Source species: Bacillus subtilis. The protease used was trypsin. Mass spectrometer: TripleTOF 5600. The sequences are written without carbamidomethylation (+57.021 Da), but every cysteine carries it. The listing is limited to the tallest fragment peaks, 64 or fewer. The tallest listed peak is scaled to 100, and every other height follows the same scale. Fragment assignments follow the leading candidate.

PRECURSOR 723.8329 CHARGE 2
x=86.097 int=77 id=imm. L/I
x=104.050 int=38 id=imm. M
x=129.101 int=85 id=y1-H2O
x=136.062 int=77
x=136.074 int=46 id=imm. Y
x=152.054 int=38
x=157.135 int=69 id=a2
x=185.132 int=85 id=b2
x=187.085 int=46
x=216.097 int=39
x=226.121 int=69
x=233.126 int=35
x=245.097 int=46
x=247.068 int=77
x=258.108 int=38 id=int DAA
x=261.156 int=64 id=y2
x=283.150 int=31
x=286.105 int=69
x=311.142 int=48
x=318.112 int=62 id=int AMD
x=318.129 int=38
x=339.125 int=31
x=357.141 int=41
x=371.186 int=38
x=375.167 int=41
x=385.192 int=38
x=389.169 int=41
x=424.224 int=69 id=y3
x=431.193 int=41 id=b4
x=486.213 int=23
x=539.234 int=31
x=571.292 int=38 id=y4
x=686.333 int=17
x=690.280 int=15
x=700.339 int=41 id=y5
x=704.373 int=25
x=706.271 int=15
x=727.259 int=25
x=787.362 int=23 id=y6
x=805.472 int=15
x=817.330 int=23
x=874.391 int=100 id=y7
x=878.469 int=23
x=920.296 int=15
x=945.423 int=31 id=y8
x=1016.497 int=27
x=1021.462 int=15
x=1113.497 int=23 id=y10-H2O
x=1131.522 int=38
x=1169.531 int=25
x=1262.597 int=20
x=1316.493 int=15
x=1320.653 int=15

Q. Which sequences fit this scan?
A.
- LAMDAASSEFYNK | 0.99